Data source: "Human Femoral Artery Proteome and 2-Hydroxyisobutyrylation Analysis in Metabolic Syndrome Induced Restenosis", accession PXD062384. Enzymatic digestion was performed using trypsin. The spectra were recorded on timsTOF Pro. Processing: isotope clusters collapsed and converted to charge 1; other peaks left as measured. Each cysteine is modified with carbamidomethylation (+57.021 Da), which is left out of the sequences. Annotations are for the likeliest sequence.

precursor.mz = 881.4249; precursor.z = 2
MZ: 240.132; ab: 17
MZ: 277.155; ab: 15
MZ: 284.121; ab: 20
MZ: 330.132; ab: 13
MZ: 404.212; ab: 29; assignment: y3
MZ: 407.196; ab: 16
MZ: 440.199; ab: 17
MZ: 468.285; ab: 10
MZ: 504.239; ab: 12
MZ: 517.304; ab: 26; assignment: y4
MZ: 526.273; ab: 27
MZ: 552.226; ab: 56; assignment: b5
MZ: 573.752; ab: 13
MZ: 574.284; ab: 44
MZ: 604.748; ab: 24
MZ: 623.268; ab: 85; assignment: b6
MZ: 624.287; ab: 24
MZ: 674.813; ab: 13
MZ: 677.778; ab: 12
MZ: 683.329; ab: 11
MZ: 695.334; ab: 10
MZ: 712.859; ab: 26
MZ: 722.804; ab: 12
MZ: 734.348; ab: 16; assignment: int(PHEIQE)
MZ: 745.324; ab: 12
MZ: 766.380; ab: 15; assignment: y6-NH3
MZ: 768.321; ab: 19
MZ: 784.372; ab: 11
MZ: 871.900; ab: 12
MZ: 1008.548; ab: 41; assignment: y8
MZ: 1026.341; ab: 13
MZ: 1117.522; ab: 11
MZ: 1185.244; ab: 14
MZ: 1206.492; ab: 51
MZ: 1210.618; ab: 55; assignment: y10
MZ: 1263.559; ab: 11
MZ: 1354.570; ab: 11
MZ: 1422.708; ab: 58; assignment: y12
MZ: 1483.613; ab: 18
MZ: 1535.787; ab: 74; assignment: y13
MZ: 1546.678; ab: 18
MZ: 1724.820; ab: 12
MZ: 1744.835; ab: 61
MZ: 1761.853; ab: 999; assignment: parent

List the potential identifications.
(-17.03)-QDLPDAMKPHEIQEK
Match confidence: 0.99

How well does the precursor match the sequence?
Calc. m/z 881.4274, error -2.9 ppm.

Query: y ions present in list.
y3, y4, y8, y10, y12 and y13.

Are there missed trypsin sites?
No, none.

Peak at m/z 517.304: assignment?
m/z 517.304 corresponds to y4, i.e. the last 4 residues (IQEK), charge 1+.